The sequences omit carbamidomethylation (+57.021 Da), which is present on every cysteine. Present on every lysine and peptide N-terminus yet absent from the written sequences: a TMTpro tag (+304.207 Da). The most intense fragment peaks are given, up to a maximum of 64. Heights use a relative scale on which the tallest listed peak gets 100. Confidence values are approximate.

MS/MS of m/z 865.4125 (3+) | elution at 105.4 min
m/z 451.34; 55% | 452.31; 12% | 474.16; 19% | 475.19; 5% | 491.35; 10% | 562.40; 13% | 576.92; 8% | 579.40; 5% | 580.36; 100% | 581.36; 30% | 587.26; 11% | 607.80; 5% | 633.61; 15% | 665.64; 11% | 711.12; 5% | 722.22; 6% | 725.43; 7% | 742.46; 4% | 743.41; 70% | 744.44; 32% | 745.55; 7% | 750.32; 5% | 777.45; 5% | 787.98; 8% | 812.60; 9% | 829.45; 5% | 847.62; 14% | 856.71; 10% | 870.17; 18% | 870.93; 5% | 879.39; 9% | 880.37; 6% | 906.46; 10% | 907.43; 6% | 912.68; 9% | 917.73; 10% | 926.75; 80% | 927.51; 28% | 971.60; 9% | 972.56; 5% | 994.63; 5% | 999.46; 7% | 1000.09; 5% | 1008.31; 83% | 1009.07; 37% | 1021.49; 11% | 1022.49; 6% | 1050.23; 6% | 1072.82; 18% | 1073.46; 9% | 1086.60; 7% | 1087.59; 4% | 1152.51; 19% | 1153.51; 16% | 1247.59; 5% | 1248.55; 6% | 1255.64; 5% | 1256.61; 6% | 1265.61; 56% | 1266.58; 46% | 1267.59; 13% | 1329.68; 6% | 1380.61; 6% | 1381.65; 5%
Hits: {"WN(deam)GNEDMIDQDDLYEK": "likely, 75%", "WNGN(deam)EDMIDQDDLYEK": "unlikely, 20%"}
The fragments leave the site open.
Neutral mass: 2593.216 Da
Fragment annotation under the best match: y1 = 451.34, y1+i = 452.31, b1 = 491.35, y2-H2O = 562.40, y2 = 580.36, y2+i = 581.36, y7^2 = 607.80, b8^2 = 633.61, y8^2 = 665.64, y3-H2O = 725.43, y3 = 743.41, y3+i = 744.44, b4 = 777.45, b11^2 = 812.60, y4 = 856.71, b12^2 = 870.17, b5 = 906.46, b5+i = 907.43, b13^2 = 926.75, y5 = 971.60, y5+i = 972.56, b14^2 = 1008.31, b6 = 1021.49, b6+i = 1022.49, b15^2 = 1072.82, y6 = 1086.60, y6+i = 1087.59, b7 = 1152.51, b7+i = 1153.51, b8-H2O = 1247.59, b8-NH3 = 1248.55, b8 = 1265.61, b8+i = 1266.58, y8 = 1329.68, b9 = 1380.61, b9+i = 1381.65

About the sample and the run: Sample from Rattus norvegicus. Sample conditions: strain: Sprague Dawley; material: supraoptic nucleus (neuronal cell bodies); group: treatments mixed within TMT plex: control and 48 h water deprivation; fraction: 12. The protein sample was treated with trypsin for digestion. The fragmentation method was CID, and the measurements were made on Orbitrap Fusion Lumos. The fragment scans are low resolution (about ±0.5 m/z).